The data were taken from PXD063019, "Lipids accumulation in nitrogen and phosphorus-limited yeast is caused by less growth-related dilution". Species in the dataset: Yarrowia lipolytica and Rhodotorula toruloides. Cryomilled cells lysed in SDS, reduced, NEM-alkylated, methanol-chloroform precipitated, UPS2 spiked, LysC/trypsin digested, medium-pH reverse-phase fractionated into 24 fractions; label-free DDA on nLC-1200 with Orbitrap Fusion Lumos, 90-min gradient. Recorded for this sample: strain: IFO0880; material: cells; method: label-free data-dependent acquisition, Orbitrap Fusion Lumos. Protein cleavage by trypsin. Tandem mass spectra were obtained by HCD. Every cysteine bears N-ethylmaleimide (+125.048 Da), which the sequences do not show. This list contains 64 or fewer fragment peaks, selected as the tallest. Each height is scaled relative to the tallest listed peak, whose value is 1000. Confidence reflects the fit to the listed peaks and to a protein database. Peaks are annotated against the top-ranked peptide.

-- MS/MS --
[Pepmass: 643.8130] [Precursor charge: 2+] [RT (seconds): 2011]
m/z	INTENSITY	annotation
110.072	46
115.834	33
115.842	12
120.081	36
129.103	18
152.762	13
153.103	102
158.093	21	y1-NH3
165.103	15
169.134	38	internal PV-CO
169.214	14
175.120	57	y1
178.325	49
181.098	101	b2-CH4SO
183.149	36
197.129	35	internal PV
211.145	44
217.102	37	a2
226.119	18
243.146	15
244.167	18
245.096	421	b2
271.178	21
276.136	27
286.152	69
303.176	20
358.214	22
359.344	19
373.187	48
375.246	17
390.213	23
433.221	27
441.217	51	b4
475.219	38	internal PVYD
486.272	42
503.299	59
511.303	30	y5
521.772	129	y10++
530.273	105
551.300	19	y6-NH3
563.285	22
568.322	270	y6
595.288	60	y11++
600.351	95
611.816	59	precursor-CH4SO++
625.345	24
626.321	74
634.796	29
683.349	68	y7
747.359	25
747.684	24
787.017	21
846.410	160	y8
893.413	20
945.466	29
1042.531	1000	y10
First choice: PM[Oxidation]PVYDGPPAAR
Assignment confidence: confident
Chemical formula: C57H87N15O17S
Precursor mass error: -0.8 ppm
Matched intensity: 66%
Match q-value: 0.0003
Precursor neutral mass: 1285.611 Da